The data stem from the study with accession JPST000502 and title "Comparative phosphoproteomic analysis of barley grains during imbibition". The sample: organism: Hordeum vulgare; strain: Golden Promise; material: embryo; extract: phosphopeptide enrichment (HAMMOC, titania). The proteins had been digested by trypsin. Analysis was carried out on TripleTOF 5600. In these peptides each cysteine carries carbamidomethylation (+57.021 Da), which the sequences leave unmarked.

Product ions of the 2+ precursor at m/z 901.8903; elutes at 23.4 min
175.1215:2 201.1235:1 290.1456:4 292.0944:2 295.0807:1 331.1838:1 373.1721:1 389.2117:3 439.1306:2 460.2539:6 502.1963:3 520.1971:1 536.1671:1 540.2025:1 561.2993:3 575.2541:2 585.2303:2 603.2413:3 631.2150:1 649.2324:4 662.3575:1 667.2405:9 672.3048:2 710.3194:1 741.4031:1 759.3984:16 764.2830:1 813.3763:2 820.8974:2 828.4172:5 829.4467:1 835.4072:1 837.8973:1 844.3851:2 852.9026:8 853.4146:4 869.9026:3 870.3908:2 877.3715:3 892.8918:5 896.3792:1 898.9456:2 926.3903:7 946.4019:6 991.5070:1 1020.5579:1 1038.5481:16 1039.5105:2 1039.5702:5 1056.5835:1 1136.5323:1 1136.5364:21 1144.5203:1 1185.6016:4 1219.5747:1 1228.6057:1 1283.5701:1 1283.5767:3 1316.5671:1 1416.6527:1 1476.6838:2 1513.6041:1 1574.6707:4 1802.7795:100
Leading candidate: DLGSM(ox)M(ox)PLS(ph)PTTAVDR
Reliability: almost certain
PTMs: oxidation on M5, oxidation on M6 and phosphorylation on S9
Molecular formula: C70H120N19O30PS2
Precursor mass error: +1.8 ppm
Matched intensity: 85%
Cleavages seen: 14 of 15
Precursor neutral mass: 1801.766 Da
Fragment matches: 175.1215 -> y1 | 201.1235 -> a2 | 290.1456 -> y2 | 292.0944 -> GSM(ox) internal | 295.0807 -> M(ox)M(ox) internal | 373.1721 -> b4 | 389.2117 -> y3 | 439.1306 -> GSM(ox)M(ox) internal | 460.2539 -> y4 | 502.1963 -> b5-H2O | 520.1971 -> b5 | 561.2993 -> y5 | 603.2413 -> b6-CH4SO | 649.2324 -> b6-H2O | 662.3575 -> y6 | 667.2405 -> b6 | 741.4031 -> y7-H2O | 759.3984 -> y7 | 764.2830 -> b7 | 813.3763 -> b8-CH4SO | 828.4172 -> y8-H3PO4 | 844.3851 -> y15 2+ | 852.9026 -> p-H3PO4 2+ | 877.3715 -> b8 | 892.8918 -> p-H2O 2+ | 926.3903 -> y8 | 946.4019 -> b9-H3PO4 | 1038.5481 -> y10-H3PO4 | 1136.5364 -> y10 | 1144.5203 -> b11-H3PO4 | 1185.6016 -> y11-H3PO4 | 1219.5747 -> y11-CH4SO | 1283.5701 -> y11 | 1316.5671 -> b13-H3PO4 | 1476.6838 -> y14-H3PO4 | 1513.6041 -> b14 | 1574.6707 -> y14 | 1802.7795 -> p